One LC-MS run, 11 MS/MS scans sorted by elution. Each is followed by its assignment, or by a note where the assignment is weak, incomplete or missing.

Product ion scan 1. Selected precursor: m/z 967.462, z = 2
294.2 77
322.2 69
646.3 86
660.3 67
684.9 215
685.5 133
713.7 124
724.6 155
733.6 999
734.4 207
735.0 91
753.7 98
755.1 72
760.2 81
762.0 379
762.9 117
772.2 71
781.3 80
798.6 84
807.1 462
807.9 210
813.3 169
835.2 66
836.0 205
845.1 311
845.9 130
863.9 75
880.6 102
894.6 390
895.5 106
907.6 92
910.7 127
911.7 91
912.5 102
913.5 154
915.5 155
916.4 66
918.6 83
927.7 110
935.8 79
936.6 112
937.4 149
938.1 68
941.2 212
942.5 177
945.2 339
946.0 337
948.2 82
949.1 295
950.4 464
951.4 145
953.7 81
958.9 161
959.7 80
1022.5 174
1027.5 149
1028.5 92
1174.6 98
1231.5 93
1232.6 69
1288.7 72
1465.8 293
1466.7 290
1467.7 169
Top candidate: (+57.02)-TYFPHFDVSHGSAQVKG - 25%
Peaks accounted for:
294.2 77 a2
322.2 69 b2
646.3 86 y7
660.3 67 unassigned
684.9 215 y13++
685.5 133 unassigned
713.7 124 unassigned
724.6 155 unassigned
733.6 999 y14++
734.4 207 unassigned
735.0 91 unassigned
753.7 98 unassigned
755.1 72 unassigned
760.2 81 unassigned
762.0 379 unassigned
762.9 117 unassigned
772.2 71 unassigned
781.3 80 unassigned
798.6 84 unassigned
807.1 462 y15++
807.9 210 unassigned
813.3 169 unassigned
835.2 66 unassigned
836.0 205 unassigned
845.1 311 unassigned
845.9 130 unassigned
863.9 75 unassigned
880.6 102 unassigned
894.6 390 unassigned
895.5 106 unassigned
907.6 92 unassigned
910.7 127 unassigned
911.7 91 unassigned
912.5 102 unassigned
913.5 154 unassigned
915.5 155 unassigned
916.4 66 unassigned
918.6 83 unassigned
927.7 110 unassigned
935.8 79 unassigned
936.6 112 unassigned
937.4 149 a7
938.1 68 unassigned
941.2 212 unassigned
942.5 177 unassigned
945.2 339 unassigned
946.0 337 unassigned
948.2 82 unassigned
949.1 295 unassigned
950.4 464 unassigned
951.4 145 unassigned
953.7 81 unassigned
958.9 161 unassigned
959.7 80 unassigned
1022.5 174 unassigned
1027.5 149 unassigned
1028.5 92 unassigned
1174.6 98 unassigned
1231.5 93 y12
1232.6 69 y12 isotope
1288.7 72 b10
1465.8 293 y14
1466.7 290 y14 isotope
1467.7 169 unassigned

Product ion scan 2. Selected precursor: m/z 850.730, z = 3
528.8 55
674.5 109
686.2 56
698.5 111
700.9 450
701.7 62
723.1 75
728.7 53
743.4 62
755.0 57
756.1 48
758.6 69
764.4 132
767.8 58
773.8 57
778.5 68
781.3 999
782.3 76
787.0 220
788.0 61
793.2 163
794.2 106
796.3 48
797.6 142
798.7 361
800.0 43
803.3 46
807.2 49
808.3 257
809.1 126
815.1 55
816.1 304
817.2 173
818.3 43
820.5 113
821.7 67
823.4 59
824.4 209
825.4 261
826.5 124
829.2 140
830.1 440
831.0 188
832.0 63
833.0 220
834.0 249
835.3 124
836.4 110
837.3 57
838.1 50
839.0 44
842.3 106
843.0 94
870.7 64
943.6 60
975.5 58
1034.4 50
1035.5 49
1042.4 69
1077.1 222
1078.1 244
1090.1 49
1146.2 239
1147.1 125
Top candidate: RVSETLQEVYSSDWDGH(+57.02)EDLK - 15%; alternatively RVSETLQEVYSSDWD(+57.02)GHEDLK - 10%; alternatively RVSETLQEVYSSDWDGHED(+57.02)LK - 5%
The peaks do not settle the modification site.
Peaks accounted for (top candidate):
528.8 55 unassigned
674.5 109 unassigned
686.2 56 b6
698.5 111 y5
700.9 450 unassigned
701.7 62 unassigned
723.1 75 unassigned
728.7 53 unassigned
743.4 62 unassigned
755.0 57 y12++
756.1 48 unassigned
758.6 69 unassigned
764.4 132 unassigned
767.8 58 unassigned
773.8 57 unassigned
778.5 68 unassigned
781.3 999 unassigned
782.3 76 unassigned
787.0 220 unassigned
788.0 61 unassigned
793.2 163 unassigned
794.2 106 unassigned
796.3 48 unassigned
797.6 142 unassigned
798.7 361 y20+++
800.0 43 unassigned
803.3 46 unassigned
807.2 49 unassigned
808.3 257 unassigned
809.1 126 unassigned
815.1 55 unassigned
816.1 304 unassigned
817.2 173 unassigned
818.3 43 unassigned
820.5 113 unassigned
821.7 67 unassigned
823.4 59 unassigned
824.4 209 unassigned
825.4 261 unassigned
826.5 124 unassigned
829.2 140 unassigned
830.1 440 unassigned
831.0 188 unassigned
832.0 63 unassigned
833.0 220 unassigned
834.0 249 unassigned
835.3 124 unassigned
836.4 110 unassigned
837.3 57 unassigned
838.1 50 unassigned
839.0 44 unassigned
842.3 106 unassigned
843.0 94 unassigned
870.7 64 unassigned
943.6 60 b8
975.5 58 unassigned
1034.4 50 unassigned
1035.5 49 unassigned
1042.4 69 b9
1077.1 222 unassigned
1078.1 244 unassigned
1090.1 49 unassigned
1146.2 239 b19++
1147.1 125 unassigned

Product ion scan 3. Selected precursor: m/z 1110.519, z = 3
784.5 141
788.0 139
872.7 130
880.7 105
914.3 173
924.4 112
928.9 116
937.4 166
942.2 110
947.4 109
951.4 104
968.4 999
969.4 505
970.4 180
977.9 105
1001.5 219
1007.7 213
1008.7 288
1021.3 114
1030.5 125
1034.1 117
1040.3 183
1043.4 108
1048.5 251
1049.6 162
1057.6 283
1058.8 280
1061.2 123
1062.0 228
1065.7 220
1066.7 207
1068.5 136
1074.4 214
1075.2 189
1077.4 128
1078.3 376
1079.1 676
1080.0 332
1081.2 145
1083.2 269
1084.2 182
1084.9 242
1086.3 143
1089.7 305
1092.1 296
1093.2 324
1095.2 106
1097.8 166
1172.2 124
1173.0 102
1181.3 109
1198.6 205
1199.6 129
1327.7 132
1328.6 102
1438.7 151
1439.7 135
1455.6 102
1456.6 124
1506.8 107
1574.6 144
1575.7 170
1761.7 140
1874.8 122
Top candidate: LQQIC(+57.02)RDSEDEEAWIQETEPSAASTHLGK via the M+1 peak - 90%
PTMs: carbamidomethylation on C5 | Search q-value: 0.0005
Peaks accounted for:
784.5 141 y8
788.0 139 b13++
872.7 130 unassigned
880.7 105 b14++
914.3 173 b7
924.4 112 unassigned
928.9 116 unassigned
937.4 166 b15++
942.2 110 unassigned
947.4 109 unassigned
951.4 104 unassigned
968.4 999 y10
969.4 505 y10 isotope
970.4 180 unassigned
977.9 105 y18++
1001.5 219 b8 or b16++
1007.7 213 unassigned
1008.7 288 unassigned
1021.3 114 unassigned
1030.5 125 unassigned
1034.1 117 unassigned
1040.3 183 unassigned
1043.4 108 unassigned
1048.5 251 unassigned
1049.6 162 unassigned
1057.6 283 unassigned
1058.8 280 unassigned
1061.2 123 unassigned
1062.0 228 unassigned
1065.7 220 unassigned
1066.7 207 unassigned
1068.5 136 unassigned
1074.4 214 unassigned
1075.2 189 unassigned
1077.4 128 unassigned
1078.3 376 unassigned
1079.1 676 unassigned
1080.0 332 unassigned
1081.2 145 unassigned
1083.2 269 unassigned
1084.2 182 unassigned
1084.9 242 unassigned
1086.3 143 unassigned
1089.7 305 unassigned
1092.1 296 unassigned
1093.2 324 unassigned
1095.2 106 unassigned
1097.8 166 unassigned
1172.2 124 b19-H2O++
1173.0 102 unassigned
1181.3 109 b19++
1198.6 205 y12
1199.6 129 y12 isotope
1327.7 132 y13
1328.6 102 y13 isotope
1438.7 151 unassigned
1439.7 135 unassigned
1455.6 102 y14
1456.6 124 unassigned
1506.8 107 b26++
1574.6 144 b13
1575.7 170 b13 isotope
1761.7 140 unassigned
1874.8 122 unassigned

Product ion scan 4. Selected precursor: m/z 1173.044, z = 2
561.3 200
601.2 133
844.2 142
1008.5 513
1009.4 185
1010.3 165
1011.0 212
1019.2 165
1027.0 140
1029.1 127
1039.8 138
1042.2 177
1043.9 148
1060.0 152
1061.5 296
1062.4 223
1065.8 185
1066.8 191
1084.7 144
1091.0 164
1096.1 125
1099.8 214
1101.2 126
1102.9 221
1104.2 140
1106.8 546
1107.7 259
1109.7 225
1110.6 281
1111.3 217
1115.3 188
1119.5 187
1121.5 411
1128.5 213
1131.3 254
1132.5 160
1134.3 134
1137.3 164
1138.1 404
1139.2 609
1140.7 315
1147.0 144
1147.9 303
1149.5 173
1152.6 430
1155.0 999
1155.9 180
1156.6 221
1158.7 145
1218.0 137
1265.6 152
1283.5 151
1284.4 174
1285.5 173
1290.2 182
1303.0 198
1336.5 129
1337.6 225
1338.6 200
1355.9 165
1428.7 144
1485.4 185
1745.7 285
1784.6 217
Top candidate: KDLQDAENFFQFQGDADDLK via the M+1 peak - 40%
Peaks accounted for:
561.3 200 y5
601.2 133 unassigned
844.2 142 unassigned
1008.5 513 y9
1009.4 185 y9 isotope
1010.3 165 unassigned
1011.0 212 unassigned
1019.2 165 unassigned
1027.0 140 unassigned
1029.1 127 unassigned
1039.8 138 unassigned
1042.2 177 unassigned
1043.9 148 unassigned
1060.0 152 unassigned
1061.5 296 b9
1062.4 223 b9 isotope
1065.8 185 unassigned
1066.8 191 unassigned
1084.7 144 unassigned
1091.0 164 unassigned
1096.1 125 unassigned
1099.8 214 unassigned
1101.2 126 unassigned
1102.9 221 unassigned
1104.2 140 unassigned
1106.8 546 unassigned
1107.7 259 unassigned
1109.7 225 unassigned
1110.6 281 unassigned
1111.3 217 unassigned
1115.3 188 unassigned
1119.5 187 y10-NH3
1121.5 411 unassigned
1128.5 213 unassigned
1131.3 254 unassigned
1132.5 160 unassigned
1134.3 134 unassigned
1137.3 164 unassigned
1138.1 404 unassigned
1139.2 609 unassigned
1140.7 315 unassigned
1147.0 144 unassigned
1147.9 303 unassigned
1149.5 173 unassigned
1152.6 430 unassigned
1155.0 999 unassigned
1155.9 180 unassigned
1156.6 221 unassigned
1158.7 145 unassigned
1218.0 137 unassigned
1265.6 152 y11-H2O
1283.5 151 y11
1284.4 174 unassigned
1285.5 173 unassigned
1290.2 182 unassigned
1303.0 198 unassigned
1336.5 129 b11
1337.6 225 unassigned
1338.6 200 unassigned
1355.9 165 unassigned
1428.7 144 unassigned
1485.4 185 unassigned
1745.7 285 unassigned
1784.6 217 unassigned

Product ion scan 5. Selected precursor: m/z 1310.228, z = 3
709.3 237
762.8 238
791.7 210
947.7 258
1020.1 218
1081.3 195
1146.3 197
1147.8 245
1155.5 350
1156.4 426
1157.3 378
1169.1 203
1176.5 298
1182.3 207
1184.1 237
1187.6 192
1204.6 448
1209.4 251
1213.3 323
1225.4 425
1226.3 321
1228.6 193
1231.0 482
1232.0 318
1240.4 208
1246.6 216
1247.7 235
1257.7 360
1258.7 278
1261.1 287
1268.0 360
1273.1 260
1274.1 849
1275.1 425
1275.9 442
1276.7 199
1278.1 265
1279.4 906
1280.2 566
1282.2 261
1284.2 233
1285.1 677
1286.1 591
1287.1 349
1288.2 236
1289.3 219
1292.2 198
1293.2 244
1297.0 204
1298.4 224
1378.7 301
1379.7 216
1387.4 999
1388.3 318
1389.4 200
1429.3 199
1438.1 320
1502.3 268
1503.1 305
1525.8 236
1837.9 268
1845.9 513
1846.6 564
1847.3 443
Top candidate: (+57.02)-GFGSFRFPSGNQGGAGPSQGSGGGTGGSVYTEDNDDDLYG - 25%
Peaks accounted for:
709.3 237 b6
762.8 238 b15++
791.7 210 b16++
947.7 258 b19++
1020.1 218 unassigned
1081.3 195 unassigned
1146.3 197 unassigned
1147.8 245 unassigned
1155.5 350 b25++
1156.4 426 y10
1157.3 378 y10 isotope
1169.1 203 unassigned
1176.5 298 unassigned
1182.3 207 unassigned
1184.1 237 b26++
1187.6 192 unassigned
1204.6 448 unassigned
1209.4 251 unassigned
1213.3 323 unassigned
1225.4 425 unassigned
1226.3 321 unassigned
1228.6 193 unassigned
1231.0 482 unassigned
1232.0 318 unassigned
1240.4 208 unassigned
1246.6 216 unassigned
1247.7 235 unassigned
1257.7 360 unassigned
1258.7 278 unassigned
1261.1 287 unassigned
1268.0 360 unassigned
1273.1 260 unassigned
1274.1 849 unassigned
1275.1 425 unassigned
1275.9 442 unassigned
1276.7 199 unassigned
1278.1 265 unassigned
1279.4 906 unassigned
1280.2 566 unassigned
1282.2 261 unassigned
1284.2 233 unassigned
1285.1 677 unassigned
1286.1 591 unassigned
1287.1 349 unassigned
1288.2 236 unassigned
1289.3 219 unassigned
1292.2 198 unassigned
1293.2 244 unassigned
1297.0 204 unassigned
1298.4 224 unassigned
1378.7 301 unassigned
1379.7 216 unassigned
1387.4 999 b30++
1388.3 318 unassigned
1389.4 200 unassigned
1429.3 199 unassigned
1438.1 320 b31++
1502.3 268 b32++
1503.1 305 unassigned
1525.8 236 unassigned
1837.9 268 unassigned
1845.9 513 b38++
1846.6 564 unassigned
1847.3 443 unassigned

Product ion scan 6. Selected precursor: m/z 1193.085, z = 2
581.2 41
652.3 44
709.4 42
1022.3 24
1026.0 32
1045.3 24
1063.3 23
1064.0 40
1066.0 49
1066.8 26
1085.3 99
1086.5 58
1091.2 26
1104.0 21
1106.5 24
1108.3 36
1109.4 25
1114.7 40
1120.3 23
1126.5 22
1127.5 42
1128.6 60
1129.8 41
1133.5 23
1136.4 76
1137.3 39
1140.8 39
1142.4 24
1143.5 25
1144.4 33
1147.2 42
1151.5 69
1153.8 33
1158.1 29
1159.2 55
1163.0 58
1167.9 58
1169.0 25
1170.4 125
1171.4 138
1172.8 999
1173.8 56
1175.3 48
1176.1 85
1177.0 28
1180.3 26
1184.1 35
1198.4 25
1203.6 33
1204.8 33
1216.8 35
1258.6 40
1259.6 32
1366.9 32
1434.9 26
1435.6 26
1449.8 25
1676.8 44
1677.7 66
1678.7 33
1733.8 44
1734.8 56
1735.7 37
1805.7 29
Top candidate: (+57.02)-IPEALAGPPNDFGLFLSDDDPK - 35%
Peaks accounted for:
581.2 41 b5
652.3 44 b6
709.4 42 b7
1022.3 24 unassigned
1026.0 32 unassigned
1045.3 24 unassigned
1063.3 23 unassigned
1064.0 40 unassigned
1066.0 49 unassigned
1066.8 26 unassigned
1085.3 99 unassigned
1086.5 58 unassigned
1091.2 26 unassigned
1104.0 21 unassigned
1106.5 24 y10
1108.3 36 unassigned
1109.4 25 unassigned
1114.7 40 b11-H2O
1120.3 23 unassigned
1126.5 22 unassigned
1127.5 42 unassigned
1128.6 60 unassigned
1129.8 41 unassigned
1133.5 23 unassigned
1136.4 76 unassigned
1137.3 39 unassigned
1140.8 39 unassigned
1142.4 24 unassigned
1143.5 25 unassigned
1144.4 33 unassigned
1147.2 42 unassigned
1151.5 69 unassigned
1153.8 33 unassigned
1158.1 29 unassigned
1159.2 55 unassigned
1163.0 58 unassigned
1167.9 58 unassigned
1169.0 25 unassigned
1170.4 125 unassigned
1171.4 138 unassigned
1172.8 999 unassigned
1173.8 56 unassigned
1175.3 48 unassigned
1176.1 85 unassigned
1177.0 28 unassigned
1180.3 26 unassigned
1184.1 35 unassigned
1198.4 25 unassigned
1203.6 33 unassigned
1204.8 33 unassigned
1216.8 35 unassigned
1258.6 40 unassigned
1259.6 32 unassigned
1366.9 32 unassigned
1434.9 26 unassigned
1435.6 26 unassigned
1449.8 25 b14
1676.8 44 y15
1677.7 66 unassigned
1678.7 33 unassigned
1733.8 44 y16
1734.8 56 y16 isotope
1735.7 37 unassigned
1805.7 29 unassigned

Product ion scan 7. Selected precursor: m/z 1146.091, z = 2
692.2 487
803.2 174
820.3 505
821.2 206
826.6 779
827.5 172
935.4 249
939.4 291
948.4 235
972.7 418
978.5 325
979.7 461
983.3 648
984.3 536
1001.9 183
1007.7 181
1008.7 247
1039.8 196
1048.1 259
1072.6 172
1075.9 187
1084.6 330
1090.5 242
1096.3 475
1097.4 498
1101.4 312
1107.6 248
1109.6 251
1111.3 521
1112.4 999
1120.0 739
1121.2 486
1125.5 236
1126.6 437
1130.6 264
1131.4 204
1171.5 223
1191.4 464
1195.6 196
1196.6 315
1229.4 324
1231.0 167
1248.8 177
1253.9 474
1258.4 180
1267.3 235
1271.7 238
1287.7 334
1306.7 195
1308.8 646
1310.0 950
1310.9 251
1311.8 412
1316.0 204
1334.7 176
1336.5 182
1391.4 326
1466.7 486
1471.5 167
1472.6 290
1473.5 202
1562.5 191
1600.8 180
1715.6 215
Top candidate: (+57.02)-LLVDSQLLQQLYQDSDDLK - 40%
Peaks accounted for:
692.2 487 y6
803.2 174 y7-NH3
820.3 505 y7
821.2 206 y7 isotope
826.6 779 unassigned
827.5 172 unassigned
935.4 249 unassigned
939.4 291 b8
948.4 235 unassigned
972.7 418 unassigned
978.5 325 unassigned
979.7 461 unassigned
983.3 648 y8
984.3 536 unassigned
1001.9 183 unassigned
1007.7 181 unassigned
1008.7 247 unassigned
1039.8 196 unassigned
1048.1 259 unassigned
1072.6 172 unassigned
1075.9 187 unassigned
1084.6 330 unassigned
1090.5 242 unassigned
1096.3 475 y9
1097.4 498 unassigned
1101.4 312 unassigned
1107.6 248 unassigned
1109.6 251 unassigned
1111.3 521 unassigned
1112.4 999 unassigned
1120.0 739 unassigned
1121.2 486 unassigned
1125.5 236 unassigned
1126.6 437 unassigned
1130.6 264 unassigned
1131.4 204 unassigned
1171.5 223 unassigned
1191.4 464 unassigned
1195.6 196 b10
1196.6 315 unassigned
1229.4 324 unassigned
1231.0 167 unassigned
1248.8 177 unassigned
1253.9 474 unassigned
1258.4 180 unassigned
1267.3 235 unassigned
1271.7 238 unassigned
1287.7 334 unassigned
1306.7 195 unassigned
1308.8 646 b11
1310.0 950 unassigned
1310.9 251 unassigned
1311.8 412 unassigned
1316.0 204 unassigned
1334.7 176 unassigned
1336.5 182 unassigned
1391.4 326 unassigned
1466.7 486 unassigned
1471.5 167 unassigned
1472.6 290 unassigned
1473.5 202 unassigned
1562.5 191 unassigned
1600.8 180 unassigned
1715.6 215 unassigned

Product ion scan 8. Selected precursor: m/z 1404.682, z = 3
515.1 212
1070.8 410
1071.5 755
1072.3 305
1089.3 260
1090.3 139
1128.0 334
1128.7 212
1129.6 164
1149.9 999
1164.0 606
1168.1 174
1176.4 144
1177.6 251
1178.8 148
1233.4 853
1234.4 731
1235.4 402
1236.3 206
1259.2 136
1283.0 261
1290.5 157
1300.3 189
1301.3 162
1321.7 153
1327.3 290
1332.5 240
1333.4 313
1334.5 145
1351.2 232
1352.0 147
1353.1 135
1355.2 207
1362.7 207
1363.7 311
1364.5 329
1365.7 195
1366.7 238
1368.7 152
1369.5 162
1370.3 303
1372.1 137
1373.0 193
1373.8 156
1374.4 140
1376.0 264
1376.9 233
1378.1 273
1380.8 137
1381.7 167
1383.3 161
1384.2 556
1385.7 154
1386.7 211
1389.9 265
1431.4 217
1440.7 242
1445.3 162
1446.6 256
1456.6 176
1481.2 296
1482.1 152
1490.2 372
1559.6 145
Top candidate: IFSGPSSEQFGYSVQQ(+0.98)LTNPQGNWLLVGSPWSGFPENR - 20%; alternatively IFSGPSSEQFGYSVQ(+0.98)QLTNPQGNWLLVGSPWSGFPENR - 20%; alternatively IFSGPSSEQFGYSVQQLTN(+0.98)PQGNWLLVGSPWSGFPENR - 15%; alternatively IFSGPSSEQFGYSVQQLTNPQGN(+0.98)WLLVGSPWSGFPENR - 10%
The peaks do not settle the modification site.
Peaks accounted for (top candidate):
515.1 212 y4
1070.8 410 unassigned
1071.5 755 y19++
1072.3 305 unassigned
1089.3 260 y9
1090.3 139 y9 isotope
1128.0 334 y20++
1128.7 212 unassigned
1129.6 164 unassigned
1149.9 999 unassigned
1164.0 606 unassigned
1168.1 174 unassigned
1176.4 144 y10
1177.6 251 b22++
1178.8 148 unassigned
1233.4 853 y11
1234.4 731 y11 isotope
1235.4 402 unassigned
1236.3 206 unassigned
1259.2 136 unassigned
1283.0 261 unassigned
1290.5 157 unassigned
1300.3 189 unassigned
1301.3 162 unassigned
1321.7 153 unassigned
1327.3 290 unassigned
1332.5 240 y12
1333.4 313 unassigned
1334.5 145 unassigned
1351.2 232 unassigned
1352.0 147 unassigned
1353.1 135 unassigned
1355.2 207 unassigned
1362.7 207 unassigned
1363.7 311 y24++
1364.5 329 unassigned
1365.7 195 unassigned
1366.7 238 unassigned
1368.7 152 unassigned
1369.5 162 unassigned
1370.3 303 unassigned
1372.1 137 unassigned
1373.0 193 unassigned
1373.8 156 unassigned
1374.4 140 unassigned
1376.0 264 unassigned
1376.9 233 unassigned
1378.1 273 unassigned
1380.8 137 unassigned
1381.7 167 unassigned
1383.3 161 unassigned
1384.2 556 b25++
1385.7 154 unassigned
1386.7 211 unassigned
1389.9 265 unassigned
1431.4 217 unassigned
1440.7 242 b26++
1445.3 162 unassigned
1446.6 256 unassigned
1456.6 176 y26++
1481.2 296 b27-H2O++
1482.1 152 unassigned
1490.2 372 b27++
1559.6 145 unassigned

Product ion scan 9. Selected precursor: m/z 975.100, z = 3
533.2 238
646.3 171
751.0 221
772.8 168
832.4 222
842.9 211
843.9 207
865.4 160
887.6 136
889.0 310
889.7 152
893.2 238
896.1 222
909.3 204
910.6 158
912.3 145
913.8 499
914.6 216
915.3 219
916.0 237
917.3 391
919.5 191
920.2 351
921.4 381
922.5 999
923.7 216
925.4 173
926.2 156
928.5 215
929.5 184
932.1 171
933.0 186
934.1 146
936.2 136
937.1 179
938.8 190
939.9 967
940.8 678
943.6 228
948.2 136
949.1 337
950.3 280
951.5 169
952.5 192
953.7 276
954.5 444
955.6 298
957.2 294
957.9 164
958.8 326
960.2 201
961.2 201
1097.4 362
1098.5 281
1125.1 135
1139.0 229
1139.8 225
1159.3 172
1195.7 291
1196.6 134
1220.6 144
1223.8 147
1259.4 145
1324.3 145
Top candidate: NFEM(+15.99)C(+57.02)QEFEQNASAFLQWIQETR via the M+1 peak - 90%
PTMs: oxidation on M4 and carbamidomethylation on C5 | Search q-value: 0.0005
Peaks accounted for:
533.2 238 y4
646.3 171 y5
751.0 221 unassigned
772.8 168 b12++
832.4 222 y6
842.9 211 unassigned
843.9 207 unassigned
865.4 160 unassigned
887.6 136 unassigned
889.0 310 unassigned
889.7 152 unassigned
893.2 238 unassigned
896.1 222 unassigned
909.3 204 unassigned
910.6 158 unassigned
912.3 145 unassigned
913.8 499 unassigned
914.6 216 unassigned
915.3 219 unassigned
916.0 237 unassigned
917.3 391 unassigned
919.5 191 unassigned
920.2 351 unassigned
921.4 381 unassigned
922.5 999 unassigned
923.7 216 unassigned
925.4 173 b15++
926.2 156 unassigned
928.5 215 unassigned
929.5 184 unassigned
932.1 171 unassigned
933.0 186 unassigned
934.1 146 unassigned
936.2 136 unassigned
937.1 179 unassigned
938.8 190 unassigned
939.9 967 unassigned
940.8 678 unassigned
943.6 228 unassigned
948.2 136 unassigned
949.1 337 unassigned
950.3 280 unassigned
951.5 169 unassigned
952.5 192 unassigned
953.7 276 unassigned
954.5 444 unassigned
955.6 298 unassigned
957.2 294 unassigned
957.9 164 unassigned
958.8 326 unassigned
960.2 201 unassigned
961.2 201 unassigned
1097.4 362 unassigned
1098.5 281 unassigned
1125.1 135 unassigned
1139.0 229 b18++
1139.8 225 unassigned
1159.3 172 unassigned
1195.7 291 b19++
1196.6 134 unassigned
1220.6 144 y9
1223.8 147 unassigned
1259.4 145 unassigned
1324.3 145 b21++

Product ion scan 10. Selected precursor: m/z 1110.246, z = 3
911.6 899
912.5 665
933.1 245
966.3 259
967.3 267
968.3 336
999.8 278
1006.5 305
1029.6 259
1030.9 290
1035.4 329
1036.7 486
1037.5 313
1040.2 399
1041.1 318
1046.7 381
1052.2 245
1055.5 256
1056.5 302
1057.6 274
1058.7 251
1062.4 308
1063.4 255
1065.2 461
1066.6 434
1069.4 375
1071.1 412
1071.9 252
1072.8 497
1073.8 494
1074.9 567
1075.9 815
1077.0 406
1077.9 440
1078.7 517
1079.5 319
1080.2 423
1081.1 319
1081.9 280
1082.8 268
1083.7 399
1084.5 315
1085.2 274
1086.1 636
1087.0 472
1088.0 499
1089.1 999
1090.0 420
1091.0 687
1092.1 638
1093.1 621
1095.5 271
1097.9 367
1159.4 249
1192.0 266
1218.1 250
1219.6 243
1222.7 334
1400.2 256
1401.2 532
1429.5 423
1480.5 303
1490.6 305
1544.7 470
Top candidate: QIETGPFLEAVAHLPPFFDC(+57.02)LGSPVFTPIK via the M+1 peak - 75%
Peaks accounted for:
911.6 899 y16++
912.5 665 unassigned
933.1 245 unassigned
966.3 259 unassigned
967.3 267 unassigned
968.3 336 y17++
999.8 278 unassigned
1006.5 305 unassigned
1029.6 259 y28+++
1030.9 290 unassigned
1035.4 329 unassigned
1036.7 486 y18++
1037.5 313 unassigned
1040.2 399 unassigned
1041.1 318 unassigned
1046.7 381 unassigned
1052.2 245 unassigned
1055.5 256 b19++
1056.5 302 unassigned
1057.6 274 unassigned
1058.7 251 unassigned
1062.4 308 unassigned
1063.4 255 unassigned
1065.2 461 unassigned
1066.6 434 unassigned
1069.4 375 unassigned
1071.1 412 unassigned
1071.9 252 unassigned
1072.8 497 unassigned
1073.8 494 unassigned
1074.9 567 unassigned
1075.9 815 unassigned
1077.0 406 unassigned
1077.9 440 unassigned
1078.7 517 unassigned
1079.5 319 unassigned
1080.2 423 unassigned
1081.1 319 unassigned
1081.9 280 unassigned
1082.8 268 unassigned
1083.7 399 unassigned
1084.5 315 unassigned
1085.2 274 unassigned
1086.1 636 unassigned
1087.0 472 unassigned
1088.0 499 unassigned
1089.1 999 unassigned
1090.0 420 unassigned
1091.0 687 unassigned
1092.1 638 unassigned
1093.1 621 unassigned
1095.5 271 unassigned
1097.9 367 unassigned
1159.4 249 unassigned
1192.0 266 b21++
1218.1 250 unassigned
1219.6 243 unassigned
1222.7 334 unassigned
1400.2 256 y25++
1401.2 532 unassigned
1429.5 423 unassigned
1480.5 303 unassigned
1490.6 305 unassigned
1544.7 470 unassigned

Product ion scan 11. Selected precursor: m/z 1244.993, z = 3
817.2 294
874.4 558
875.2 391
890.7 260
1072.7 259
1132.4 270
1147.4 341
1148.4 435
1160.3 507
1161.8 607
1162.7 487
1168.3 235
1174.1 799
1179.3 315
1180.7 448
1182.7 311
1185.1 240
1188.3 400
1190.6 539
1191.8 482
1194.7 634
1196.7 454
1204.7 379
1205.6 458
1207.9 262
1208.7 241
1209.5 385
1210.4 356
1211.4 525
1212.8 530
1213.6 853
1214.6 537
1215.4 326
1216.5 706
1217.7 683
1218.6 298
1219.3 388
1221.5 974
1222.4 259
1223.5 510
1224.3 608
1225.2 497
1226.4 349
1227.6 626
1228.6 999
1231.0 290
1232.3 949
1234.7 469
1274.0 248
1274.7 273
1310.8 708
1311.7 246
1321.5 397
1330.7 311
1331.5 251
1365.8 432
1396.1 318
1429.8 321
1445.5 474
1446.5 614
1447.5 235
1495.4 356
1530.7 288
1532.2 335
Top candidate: IVENSEAVTEILN(+0.98)NAELLKQIVYC(+57.02)IGGENLSVAK via the M+1 peak - 30%; alternatively IVENSEAVTEILNNAELLKQIVYC(+57.02)IGGEN(+0.98)LSVAK via the M+1 peak - 20%; alternatively IVENSEAVTEILNNAELLKQ(+0.98)IVYC(+57.02)IGGENLSVAK via the M+1 peak - 15%; alternatively IVENSEAVTEILNN(+0.98)AELLKQIVYC(+57.02)IGGENLSVAK via the M+1 peak - 15%
Peaks accounted for (top candidate):
817.2 294 unassigned
874.4 558 y9
875.2 391 y9 isotope
890.7 260 unassigned
1072.7 259 b10
1132.4 270 unassigned
1147.4 341 y11
1148.4 435 unassigned
1160.3 507 y21++
1161.8 607 unassigned
1162.7 487 unassigned
1168.3 235 unassigned
1174.1 799 unassigned
1179.3 315 unassigned
1180.7 448 unassigned
1182.7 311 unassigned
1185.1 240 unassigned
1188.3 400 unassigned
1190.6 539 unassigned
1191.8 482 unassigned
1194.7 634 unassigned
1196.7 454 unassigned
1204.7 379 unassigned
1205.6 458 unassigned
1207.9 262 unassigned
1208.7 241 unassigned
1209.5 385 unassigned
1210.4 356 unassigned
1211.4 525 unassigned
1212.8 530 unassigned
1213.6 853 unassigned
1214.6 537 unassigned
1215.4 326 unassigned
1216.5 706 unassigned
1217.7 683 unassigned
1218.6 298 unassigned
1219.3 388 unassigned
1221.5 974 unassigned
1222.4 259 unassigned
1223.5 510 unassigned
1224.3 608 unassigned
1225.2 497 unassigned
1226.4 349 unassigned
1227.6 626 unassigned
1228.6 999 unassigned
1231.0 290 unassigned
1232.3 949 unassigned
1234.7 469 unassigned
1274.0 248 unassigned
1274.7 273 y23++
1310.8 708 y12
1311.7 246 y12 isotope
1321.5 397 unassigned
1330.7 311 y24++
1331.5 251 unassigned
1365.8 432 unassigned
1396.1 318 unassigned
1429.8 321 b25++
1445.5 474 unassigned
1446.5 614 unassigned
1447.5 235 unassigned
1495.4 356 y27++
1530.7 288 y28++
1532.2 335 unassigned

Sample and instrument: Proteins were subjected to digestion with trypsin. Fragmentation was carried out by CID. Fragment m/z values are accurate only to about 0.5.